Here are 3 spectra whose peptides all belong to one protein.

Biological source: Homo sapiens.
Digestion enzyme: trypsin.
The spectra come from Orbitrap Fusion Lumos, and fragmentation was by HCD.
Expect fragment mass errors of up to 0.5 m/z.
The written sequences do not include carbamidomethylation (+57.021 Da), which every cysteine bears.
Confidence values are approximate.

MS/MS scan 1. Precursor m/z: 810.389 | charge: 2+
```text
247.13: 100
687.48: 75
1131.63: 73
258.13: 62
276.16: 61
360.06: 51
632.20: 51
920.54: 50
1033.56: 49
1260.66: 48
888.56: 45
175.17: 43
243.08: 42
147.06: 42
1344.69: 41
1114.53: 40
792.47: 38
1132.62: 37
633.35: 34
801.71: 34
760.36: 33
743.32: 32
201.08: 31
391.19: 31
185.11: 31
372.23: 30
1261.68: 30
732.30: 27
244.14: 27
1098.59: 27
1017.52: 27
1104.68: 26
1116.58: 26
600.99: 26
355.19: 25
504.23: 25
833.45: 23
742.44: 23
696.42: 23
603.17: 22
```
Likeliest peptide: MDIENEKQQLDEK
How sure: fairly confident, 90%
Assignments:
ion	m/z
y1	147.06
b2	247.13
y2	276.16
b3	360.06
y3	391.19
y4	504.23
b5	603.17
y5	632.20
y11++	687.48
b6	732.30
y6-H2O	742.44
y6	760.36
precursor-H2O++	801.71
y7	888.56
y8	1017.52
b9-H2O	1098.59
b9	1116.58
y9	1131.63
y9 isotope	1132.62
y10	1260.66
y10 isotope	1261.68
b11	1344.69

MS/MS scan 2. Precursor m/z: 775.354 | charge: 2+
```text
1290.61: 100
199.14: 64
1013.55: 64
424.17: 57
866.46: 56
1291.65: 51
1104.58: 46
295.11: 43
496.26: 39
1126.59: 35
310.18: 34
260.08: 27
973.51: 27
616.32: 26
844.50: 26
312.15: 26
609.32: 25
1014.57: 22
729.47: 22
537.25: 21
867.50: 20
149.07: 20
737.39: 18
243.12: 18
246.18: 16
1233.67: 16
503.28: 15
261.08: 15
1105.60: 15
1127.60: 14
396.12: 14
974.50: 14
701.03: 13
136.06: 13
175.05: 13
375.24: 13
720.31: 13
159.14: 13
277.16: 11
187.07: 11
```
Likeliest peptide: MQGEMEDILQEAR
How sure: confident, 99%
Assignments:
ion	m/z
y1	175.05
b2-NH3	243.12
y2	246.18
b2	260.08
y3	375.24
y4	503.28
y5	616.32
y12-H2O++	701.03
y6	729.47
y7	844.50
y8	973.51
y8 isotope	974.50
y9	1104.58
y9 isotope	1105.60
y10	1233.67
y11	1290.61
y11 isotope	1291.65

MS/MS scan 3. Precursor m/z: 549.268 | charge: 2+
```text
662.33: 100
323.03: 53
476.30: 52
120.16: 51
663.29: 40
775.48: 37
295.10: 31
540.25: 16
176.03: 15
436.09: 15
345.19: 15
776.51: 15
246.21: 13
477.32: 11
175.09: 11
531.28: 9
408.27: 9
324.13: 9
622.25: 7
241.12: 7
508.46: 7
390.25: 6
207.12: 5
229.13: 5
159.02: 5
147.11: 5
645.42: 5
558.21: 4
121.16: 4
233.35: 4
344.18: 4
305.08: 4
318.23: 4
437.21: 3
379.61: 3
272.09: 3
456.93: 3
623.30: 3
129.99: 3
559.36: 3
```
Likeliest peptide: (fo)-M(ox)FLWMVAR
How sure: fairly confident, 90%
Assignments:
ion	m/z
F immonium	120.16
W immonium	159.02
y1	175.09
b1	176.03
y2-NH3	229.13
y2	246.21
a2	295.10
b2-H2O	305.08
b2	323.03
y3	345.19
a3	408.27
b3	436.09
b3 isotope	437.21
y4	476.30
y4 isotope	477.32
precursor-H2O++	540.25
b4	622.25
b4 isotope	623.30
y5	662.33
y5 isotope	663.29
y6	775.48
y6 isotope	776.51

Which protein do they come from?
Myosin-2 (MYH2, Q9UKX2).